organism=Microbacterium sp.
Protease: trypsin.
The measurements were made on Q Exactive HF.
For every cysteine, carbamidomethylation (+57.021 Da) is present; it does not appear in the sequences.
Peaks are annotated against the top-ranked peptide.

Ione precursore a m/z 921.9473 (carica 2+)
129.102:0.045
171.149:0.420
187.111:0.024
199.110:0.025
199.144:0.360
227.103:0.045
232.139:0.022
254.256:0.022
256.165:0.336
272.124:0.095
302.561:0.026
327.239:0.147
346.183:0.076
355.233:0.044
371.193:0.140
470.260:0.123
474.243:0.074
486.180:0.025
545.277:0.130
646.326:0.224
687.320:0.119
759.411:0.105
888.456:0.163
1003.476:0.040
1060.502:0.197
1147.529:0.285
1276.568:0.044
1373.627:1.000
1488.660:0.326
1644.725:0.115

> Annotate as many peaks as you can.
1373.627 y13+, 171.149 a2+, 199.144 b2+, 256.165 b3+, 1488.660 y14+, 1147.529 y11+, 646.326 y6+, 1060.502 y10+, 888.456 y8+, 327.239 a4+, 371.193 VGVD internal, 545.277 y5+, 470.260 b5+, 687.320 y13++, 1644.725 y16+, 759.411 y7+, 272.124 GVD internal, 346.183 y3+, 474.243 y4+, 227.103 PE internal, 355.233 b4+, 1276.568 y12+, 1003.476 y9+, 486.180 PESGD internal, 232.139 y2+

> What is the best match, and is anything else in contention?
VVGVDPESGDEITAQNGR (prob. 99%)

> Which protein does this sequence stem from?
Type I DNA topoisomerase (topA, A0ACD4B3D9, Microbacterium maritypicum), residues 757 to 774 (other genes whose proteins hold it: 1).

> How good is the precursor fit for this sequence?
By calculation the m/z is 921.9450, which means an error of +2.4 ppm.